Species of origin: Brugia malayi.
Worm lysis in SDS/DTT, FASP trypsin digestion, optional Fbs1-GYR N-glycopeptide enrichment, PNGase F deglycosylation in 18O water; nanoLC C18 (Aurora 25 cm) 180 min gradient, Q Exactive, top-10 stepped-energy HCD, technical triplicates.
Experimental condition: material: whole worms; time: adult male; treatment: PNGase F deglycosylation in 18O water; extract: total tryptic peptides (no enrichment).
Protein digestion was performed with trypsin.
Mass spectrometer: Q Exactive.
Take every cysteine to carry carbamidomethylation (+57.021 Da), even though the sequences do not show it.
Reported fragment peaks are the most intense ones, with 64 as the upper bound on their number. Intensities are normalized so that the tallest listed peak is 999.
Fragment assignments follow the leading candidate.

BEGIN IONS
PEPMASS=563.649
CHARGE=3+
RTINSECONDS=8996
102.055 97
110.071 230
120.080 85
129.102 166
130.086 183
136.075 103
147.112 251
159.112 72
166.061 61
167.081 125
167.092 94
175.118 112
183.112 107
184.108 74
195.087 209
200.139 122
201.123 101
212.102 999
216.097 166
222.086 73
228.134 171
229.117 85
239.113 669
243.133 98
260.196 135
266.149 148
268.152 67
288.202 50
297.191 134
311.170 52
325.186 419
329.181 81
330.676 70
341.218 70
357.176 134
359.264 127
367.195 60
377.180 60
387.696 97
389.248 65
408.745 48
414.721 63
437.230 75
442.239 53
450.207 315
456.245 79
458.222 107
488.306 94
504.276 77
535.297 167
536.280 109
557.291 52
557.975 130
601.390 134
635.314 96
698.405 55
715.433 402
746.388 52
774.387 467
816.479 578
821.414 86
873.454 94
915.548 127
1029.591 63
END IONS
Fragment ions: 147.112 is y1 +K, 260.196 is y2 +I, 359.264 is y3 +V, 488.306 is y4 +E, 601.390 is y5 +L, 715.433 is y6 +N, 816.479 is y7 +T, 408.745 is y7++, 915.548 is y8 +V, 1029.591 is y9 +N, 239.113 is b2 +TH, 450.207 is b4 +PN, 330.676 is b6++ +IP, 774.387 is b7 +N, 387.696 is b7++, 873.454 is b8 +V, 437.230 is b8++, 129.102 is y1-H2O, 130.086 is y1-NH3, 698.405 is y6-NH3, 746.388 is a7, 557.975 is p-NH3+++, 183.112 is internal-VT-H2O, 184.108 is internal-PN-CO, 200.139 is internal-NI-CO, 201.123 is internal-VT, 212.102 is internal-PN, 216.097 is internal-TN, 228.134 is internal-NI, 229.117 is internal-EV, 243.133 is internal-LE, 311.170 is internal-PNV, 325.186 is internal-PNI, 329.181 is internal-TNL, 357.176 is internal-NLE, 456.245 is internal-NLEV, 458.222 is internal-TNLE, 536.280 is internal-PNIPN, 102.055 is imm E, 110.071 is imm H
Matches:
1. THPNIPNVTNLEVIK, confident, 99%
Chemical formula: C75H125N21O23
Calculated mass: 1687.9257 Da
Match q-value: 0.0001
Protein: 40S ribosomal protein S10, putative (bma-rps-10, A0A0K0J8D0)
Order taken from the database: T1-H2, P3-N4, I5-P6